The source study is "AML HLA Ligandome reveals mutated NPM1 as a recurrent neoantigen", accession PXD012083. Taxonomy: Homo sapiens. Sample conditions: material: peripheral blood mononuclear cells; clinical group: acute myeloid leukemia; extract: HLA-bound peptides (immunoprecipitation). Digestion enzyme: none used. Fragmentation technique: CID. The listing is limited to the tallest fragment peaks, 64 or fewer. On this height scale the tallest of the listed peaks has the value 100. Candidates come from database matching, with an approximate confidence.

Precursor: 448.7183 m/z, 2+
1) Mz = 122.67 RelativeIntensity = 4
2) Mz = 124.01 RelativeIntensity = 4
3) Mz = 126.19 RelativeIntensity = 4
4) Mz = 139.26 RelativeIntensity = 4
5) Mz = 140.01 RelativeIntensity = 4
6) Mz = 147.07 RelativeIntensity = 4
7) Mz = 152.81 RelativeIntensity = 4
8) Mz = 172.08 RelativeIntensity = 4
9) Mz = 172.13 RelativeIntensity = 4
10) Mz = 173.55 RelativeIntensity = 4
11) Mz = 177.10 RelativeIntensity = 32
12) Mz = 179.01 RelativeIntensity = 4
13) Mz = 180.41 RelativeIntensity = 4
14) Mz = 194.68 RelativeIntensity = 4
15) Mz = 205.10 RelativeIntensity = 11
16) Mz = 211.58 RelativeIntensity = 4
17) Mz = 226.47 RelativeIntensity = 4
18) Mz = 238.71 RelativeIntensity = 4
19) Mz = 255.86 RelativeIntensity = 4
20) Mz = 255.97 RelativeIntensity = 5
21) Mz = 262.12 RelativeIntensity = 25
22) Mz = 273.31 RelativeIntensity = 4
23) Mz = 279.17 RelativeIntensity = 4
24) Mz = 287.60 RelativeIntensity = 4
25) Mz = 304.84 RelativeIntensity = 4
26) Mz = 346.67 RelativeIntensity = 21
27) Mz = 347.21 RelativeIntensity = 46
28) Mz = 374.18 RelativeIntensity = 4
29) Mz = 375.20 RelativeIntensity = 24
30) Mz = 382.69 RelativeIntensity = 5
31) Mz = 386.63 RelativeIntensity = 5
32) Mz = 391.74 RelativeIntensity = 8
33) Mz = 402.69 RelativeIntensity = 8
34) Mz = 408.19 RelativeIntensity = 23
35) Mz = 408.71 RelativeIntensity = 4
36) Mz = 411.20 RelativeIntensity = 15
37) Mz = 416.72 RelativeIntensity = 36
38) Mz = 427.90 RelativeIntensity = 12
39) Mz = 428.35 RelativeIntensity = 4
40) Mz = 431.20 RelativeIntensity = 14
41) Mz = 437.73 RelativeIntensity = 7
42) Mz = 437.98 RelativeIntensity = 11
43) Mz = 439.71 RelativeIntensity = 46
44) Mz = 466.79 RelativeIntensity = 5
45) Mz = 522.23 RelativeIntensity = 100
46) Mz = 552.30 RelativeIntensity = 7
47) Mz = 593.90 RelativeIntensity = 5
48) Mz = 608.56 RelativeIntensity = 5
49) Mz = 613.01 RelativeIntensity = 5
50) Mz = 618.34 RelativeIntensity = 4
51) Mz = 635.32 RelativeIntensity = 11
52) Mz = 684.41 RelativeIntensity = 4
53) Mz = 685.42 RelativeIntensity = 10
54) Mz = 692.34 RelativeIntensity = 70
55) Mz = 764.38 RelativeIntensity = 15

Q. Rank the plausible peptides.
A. GFGINKM[Oxidation]GG [99%]

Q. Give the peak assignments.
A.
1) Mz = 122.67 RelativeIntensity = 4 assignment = none
2) Mz = 124.01 RelativeIntensity = 4 assignment = none
3) Mz = 126.19 RelativeIntensity = 4 assignment = none
4) Mz = 139.26 RelativeIntensity = 4 assignment = none
5) Mz = 140.01 RelativeIntensity = 4 assignment = none
6) Mz = 147.07 RelativeIntensity = 4 assignment = none
7) Mz = 152.81 RelativeIntensity = 4 assignment = none
8) Mz = 172.08 RelativeIntensity = 4 assignment = none
9) Mz = 172.13 RelativeIntensity = 4 assignment = none
10) Mz = 173.55 RelativeIntensity = 4 assignment = none
11) Mz = 177.10 RelativeIntensity = 32 assignment = a2
12) Mz = 179.01 RelativeIntensity = 4 assignment = none
13) Mz = 180.41 RelativeIntensity = 4 assignment = none
14) Mz = 194.68 RelativeIntensity = 4 assignment = none
15) Mz = 205.10 RelativeIntensity = 11 assignment = b2
16) Mz = 211.58 RelativeIntensity = 4 assignment = none
17) Mz = 226.47 RelativeIntensity = 4 assignment = none
18) Mz = 238.71 RelativeIntensity = 4 assignment = none
19) Mz = 255.86 RelativeIntensity = 4 assignment = none
20) Mz = 255.97 RelativeIntensity = 5 assignment = none
21) Mz = 262.12 RelativeIntensity = 25 assignment = b3
22) Mz = 273.31 RelativeIntensity = 4 assignment = none
23) Mz = 279.17 RelativeIntensity = 4 assignment = none
24) Mz = 287.60 RelativeIntensity = 4 assignment = none
25) Mz = 304.84 RelativeIntensity = 4 assignment = none
26) Mz = 346.67 RelativeIntensity = 21 assignment = y7^2
27) Mz = 347.21 RelativeIntensity = 46 assignment = a4
28) Mz = 374.18 RelativeIntensity = 4 assignment = b7-NH3^2
29) Mz = 375.20 RelativeIntensity = 24 assignment = b4
30) Mz = 382.69 RelativeIntensity = 5 assignment = b7^2
31) Mz = 386.63 RelativeIntensity = 5 assignment = none
32) Mz = 391.74 RelativeIntensity = 8 assignment = none
33) Mz = 402.69 RelativeIntensity = 8 assignment = b8-NH3^2
34) Mz = 408.19 RelativeIntensity = 23 assignment = y4
35) Mz = 408.71 RelativeIntensity = 4 assignment = none
36) Mz = 411.20 RelativeIntensity = 15 assignment = b8^2
37) Mz = 416.72 RelativeIntensity = 36 assignment = precursor-CH4SO^2
38) Mz = 427.90 RelativeIntensity = 12 assignment = none
39) Mz = 428.35 RelativeIntensity = 4 assignment = none
40) Mz = 431.20 RelativeIntensity = 14 assignment = none
41) Mz = 437.73 RelativeIntensity = 7 assignment = none
42) Mz = 437.98 RelativeIntensity = 11 assignment = none
43) Mz = 439.71 RelativeIntensity = 46 assignment = precursor-H2O^2
44) Mz = 466.79 RelativeIntensity = 5 assignment = none
45) Mz = 522.23 RelativeIntensity = 100 assignment = y5
46) Mz = 552.30 RelativeIntensity = 7 assignment = none
47) Mz = 593.90 RelativeIntensity = 5 assignment = none
48) Mz = 608.56 RelativeIntensity = 5 assignment = none
49) Mz = 613.01 RelativeIntensity = 5 assignment = none
50) Mz = 618.34 RelativeIntensity = 4 assignment = none
51) Mz = 635.32 RelativeIntensity = 11 assignment = y6
52) Mz = 684.41 RelativeIntensity = 4 assignment = none
53) Mz = 685.42 RelativeIntensity = 10 assignment = none
54) Mz = 692.34 RelativeIntensity = 70 assignment = y7
55) Mz = 764.38 RelativeIntensity = 15 assignment = b7

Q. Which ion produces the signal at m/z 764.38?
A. The ion b7 accounts for m/z 764.38: the first 7 residues (GFGINKM), charge 1+.

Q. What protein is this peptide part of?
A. Heterogeneous nuclear ribonucleoprotein M (HNRNPM, P52272), residues 340 to 348.

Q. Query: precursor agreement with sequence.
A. Since the calculated m/z is 448.7184, the error works out to -0.2 ppm.